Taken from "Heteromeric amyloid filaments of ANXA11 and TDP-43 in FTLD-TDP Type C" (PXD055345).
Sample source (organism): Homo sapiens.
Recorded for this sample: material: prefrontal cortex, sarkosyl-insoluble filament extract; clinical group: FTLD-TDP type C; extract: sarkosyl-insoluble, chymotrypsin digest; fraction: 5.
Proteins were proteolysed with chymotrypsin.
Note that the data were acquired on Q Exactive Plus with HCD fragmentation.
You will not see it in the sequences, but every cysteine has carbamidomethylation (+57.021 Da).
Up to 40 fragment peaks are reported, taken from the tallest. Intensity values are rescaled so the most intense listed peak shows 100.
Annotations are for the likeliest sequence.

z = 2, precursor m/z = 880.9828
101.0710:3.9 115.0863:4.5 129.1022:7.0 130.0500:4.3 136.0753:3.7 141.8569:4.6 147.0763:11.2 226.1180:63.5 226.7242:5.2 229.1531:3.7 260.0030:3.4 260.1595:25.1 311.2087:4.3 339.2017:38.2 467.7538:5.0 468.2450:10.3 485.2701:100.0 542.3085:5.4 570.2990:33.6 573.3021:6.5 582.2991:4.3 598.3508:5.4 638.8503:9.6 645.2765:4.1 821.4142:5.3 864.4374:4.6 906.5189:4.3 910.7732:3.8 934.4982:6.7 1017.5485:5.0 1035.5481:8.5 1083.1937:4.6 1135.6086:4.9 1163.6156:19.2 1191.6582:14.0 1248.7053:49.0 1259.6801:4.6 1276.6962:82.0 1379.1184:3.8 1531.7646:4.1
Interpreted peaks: y1 147.0763; y2 260.1595; y4 485.2701; y5 598.3508; y11 1191.6582; b5 570.2990; b8 821.4142; b9 934.4982; b9++ 467.7538; b10 1035.5481; b11 1163.6156; b11++ 582.2991; b12 1276.6962; b12++ 638.8503; y1-NH3 130.0500; y4-NH3 468.2450; b10-H2O 1017.5485; b11-H2O++ 573.3021; b12-NH3 1259.6801; a1 101.0710; a11 1135.6086; a12 1248.7053; PQ internal 226.1180; QIP internal 339.2017
Peptide matches:
  QDRVAPPGLTQIPQIQ 99%
Modified residues: none
Calculated monoisotopic mass: 1759.9581 Da
Error: -4.0 ppm
Backbone bonds with an ion: 8 of 15
Protein match: Sodium/potassium-transporting ATPase subunit beta-1 (ATP1B1, P05026)
Residues: 69-84
Taxon: Homo sapiens
Observed mass: 1759.951 Da
Termini: one end was not made by the enzyme
Order not shown by the fragments: Q1-A5, P6-G8, P13-Q14